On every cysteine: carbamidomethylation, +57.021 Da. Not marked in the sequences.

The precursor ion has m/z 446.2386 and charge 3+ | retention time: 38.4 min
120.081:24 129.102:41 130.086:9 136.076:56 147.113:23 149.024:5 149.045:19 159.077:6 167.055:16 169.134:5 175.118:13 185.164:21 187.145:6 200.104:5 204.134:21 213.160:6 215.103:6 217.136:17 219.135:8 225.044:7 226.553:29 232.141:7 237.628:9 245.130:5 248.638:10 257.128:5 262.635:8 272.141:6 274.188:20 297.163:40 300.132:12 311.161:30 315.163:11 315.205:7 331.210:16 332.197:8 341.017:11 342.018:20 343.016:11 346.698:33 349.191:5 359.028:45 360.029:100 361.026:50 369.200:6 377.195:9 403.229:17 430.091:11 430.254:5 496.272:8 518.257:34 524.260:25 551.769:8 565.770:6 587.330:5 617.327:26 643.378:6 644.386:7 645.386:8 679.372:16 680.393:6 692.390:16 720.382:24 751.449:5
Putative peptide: YGRFPVVDAQGK
Confidence: 0.99
Runners-up: none
Modified residues: none; Molecular formula: C61H93N17O17; Calculated mass: 1335.6935 Da; Share of listed intensity explained: 37%; Cleavages seen: 10 of 11; Protein: Transcriptional regulator, contains C-terminal CBS domains (Ferpe_0932, H9UC00); Protein positions: 110-121; Species: Fervidobacterium pennivorans
Assignments: 136.076: immonium Y | 129.102: y1-H2O | 518.257: y5 | 311.161: b5++ | 617.327: y6 | 524.260: b4 | 120.081: immonium F | 720.382: b6 | 147.113: y1 | 204.134: y2 | 403.229: y4 | 692.390: a6 | 315.163: y3-NH3 | 130.086: y1-NH3 | 377.195: b3 | 332.197: y3 | 262.635: b4++ | 587.330: y11++

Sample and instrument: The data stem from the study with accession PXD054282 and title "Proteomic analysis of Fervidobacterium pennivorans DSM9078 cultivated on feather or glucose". The sample derives from Fervidobacterium pennivorans DSM 9078. Sample details: strain: DSM 9078; genome: CP003260. Digestion protease: trypsin. Tandem mass spectra were obtained on Orbitrap Exploris 480.